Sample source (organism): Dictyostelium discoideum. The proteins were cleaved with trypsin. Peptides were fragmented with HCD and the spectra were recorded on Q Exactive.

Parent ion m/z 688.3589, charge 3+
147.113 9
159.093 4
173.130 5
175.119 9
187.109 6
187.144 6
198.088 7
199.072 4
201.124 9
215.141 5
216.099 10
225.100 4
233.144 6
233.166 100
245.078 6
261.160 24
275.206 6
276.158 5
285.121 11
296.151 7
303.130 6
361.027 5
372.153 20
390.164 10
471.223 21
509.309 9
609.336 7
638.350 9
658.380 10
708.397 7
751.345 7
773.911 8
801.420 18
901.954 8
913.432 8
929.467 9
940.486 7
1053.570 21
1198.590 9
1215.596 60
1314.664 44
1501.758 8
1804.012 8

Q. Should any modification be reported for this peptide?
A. The answer is no.

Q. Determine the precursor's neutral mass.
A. Computed: 2062.055 Da. Method: (m/z − 1.00728) × 3.

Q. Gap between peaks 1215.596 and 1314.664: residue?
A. The gap amounts to 99.068; the matching residue is valine (V) at residue mass 99.068.

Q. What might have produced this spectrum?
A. FISSQSVVGTQQYEFSKK [0.99]

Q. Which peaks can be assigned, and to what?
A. y(1) at 147.113; internal IS-CO at 173.130; internal SV at 187.109; internal SQ-H2O at 198.088; internal IS at 201.124; internal SQ at 216.099; a(2) at 233.166; b(2) at 261.160; y(2) at 275.206; internal SSQ-H2O at 285.121; internal SSQ at 303.130; internal SSQS at 390.164; y(4) at 509.309; y(5) at 638.350; y(6) at 801.420; y(16)++ at 901.954; y(7) at 929.467; y(10)-NH3 at 1198.590; y(10) at 1215.596; y(11) at 1314.664

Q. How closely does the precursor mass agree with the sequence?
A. Expected m/z 688.3530; deviation +8.6 ppm.

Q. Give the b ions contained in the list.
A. b2.